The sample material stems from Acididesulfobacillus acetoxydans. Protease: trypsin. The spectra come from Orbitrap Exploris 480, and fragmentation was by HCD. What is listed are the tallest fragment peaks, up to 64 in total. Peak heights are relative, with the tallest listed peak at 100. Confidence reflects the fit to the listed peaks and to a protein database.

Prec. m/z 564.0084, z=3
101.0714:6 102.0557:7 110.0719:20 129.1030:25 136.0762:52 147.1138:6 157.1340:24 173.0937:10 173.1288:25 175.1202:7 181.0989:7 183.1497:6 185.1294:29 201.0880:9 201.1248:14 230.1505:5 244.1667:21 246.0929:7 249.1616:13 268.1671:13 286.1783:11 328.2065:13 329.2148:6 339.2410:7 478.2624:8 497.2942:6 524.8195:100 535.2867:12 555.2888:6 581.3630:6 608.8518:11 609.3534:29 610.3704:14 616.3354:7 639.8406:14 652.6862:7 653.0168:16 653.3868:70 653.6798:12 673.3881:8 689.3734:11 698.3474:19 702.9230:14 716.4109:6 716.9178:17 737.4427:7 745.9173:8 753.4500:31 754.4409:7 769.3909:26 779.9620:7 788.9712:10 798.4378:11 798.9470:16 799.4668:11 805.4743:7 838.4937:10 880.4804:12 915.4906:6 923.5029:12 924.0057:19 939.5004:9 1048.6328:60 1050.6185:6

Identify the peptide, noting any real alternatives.
LATVSGIPLTTVRHPK, probability 99%

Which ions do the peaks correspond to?
y1 at 147.1138; y2 at 244.1667; y6 at 737.4427; y7 at 838.4937; y9 at 1048.6328; y9²⁺ at 524.8195; y10²⁺ at 581.3630; y12²⁺ at 653.3868; y13²⁺ at 702.9230; y14²⁺ at 753.4500; y15²⁺ at 788.9712; b2 at 185.1294; b3 at 286.1783; y1-H2O at 129.1030; y15-H2O²⁺ at 779.9620; b3-H2O at 268.1671; a2 at 157.1340; int(AT) at 173.0937; int(TV-CO) at 173.1288; int(TV) at 201.1248; immonium H at 110.0719
Probably co-isolated: GMGLAYATSTR/2 at m/z 564.28, with y1 at 175.1202; b3 at 246.0929; y5 at 535.2867; y6 at 698.3474; y7 at 769.3909; y9 at 939.5004